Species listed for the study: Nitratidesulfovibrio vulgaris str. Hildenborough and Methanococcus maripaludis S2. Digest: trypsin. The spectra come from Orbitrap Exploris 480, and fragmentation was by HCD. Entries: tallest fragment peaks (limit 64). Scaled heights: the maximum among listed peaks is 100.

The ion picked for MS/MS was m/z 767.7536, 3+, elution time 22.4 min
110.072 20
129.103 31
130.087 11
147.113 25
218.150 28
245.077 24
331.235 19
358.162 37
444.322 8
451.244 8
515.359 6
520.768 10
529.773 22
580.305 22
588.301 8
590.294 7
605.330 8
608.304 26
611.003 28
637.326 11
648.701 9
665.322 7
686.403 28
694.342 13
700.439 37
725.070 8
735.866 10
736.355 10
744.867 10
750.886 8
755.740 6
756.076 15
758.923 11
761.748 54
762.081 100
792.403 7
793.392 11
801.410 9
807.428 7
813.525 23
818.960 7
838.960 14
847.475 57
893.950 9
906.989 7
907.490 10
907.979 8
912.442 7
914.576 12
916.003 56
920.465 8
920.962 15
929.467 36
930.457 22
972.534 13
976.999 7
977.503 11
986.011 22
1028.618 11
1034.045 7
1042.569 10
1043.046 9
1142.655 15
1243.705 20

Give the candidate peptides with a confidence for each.
EDLLHGGAHKTNNTIGQALLAK
Reliability: almost certain

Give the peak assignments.
147.113 y1
218.150 y2
331.235 y3
444.322 y4
515.359 y5
700.439 y7
813.525 y8
914.576 y9
1028.618 y10
1142.655 y11
1243.705 y12
686.403 y13++
818.960 y16++
847.475 y17++
916.003 y18++
972.534 y19++
648.701 y19+++
245.077 b2
358.162 b3
608.304 b5
665.322 b6
793.392 b8
930.457 b9
529.773 b10++
580.305 b11++
637.326 b12++
694.342 b13++
744.867 b14++
801.410 b15++
893.950 b17++
929.467 b18++
986.011 b19++
129.103 y1-H2O
130.087 y1-NH3
838.960 y17-NH3++
906.989 y18-H2O++
907.490 y18-NH3++
590.294 b5-H2O
912.442 b9-H2O
520.768 b10-H2O++
735.866 b14-H2O++
736.355 b14-NH3++
792.403 b15-H2O++
920.465 b18-H2O++
920.962 b18-NH3++
976.999 b19-H2O++
977.503 b19-NH3++
1034.045 b20-NH3++
761.748 precursor-H2O+++
762.081 precursor-NH3+++
110.072 imm H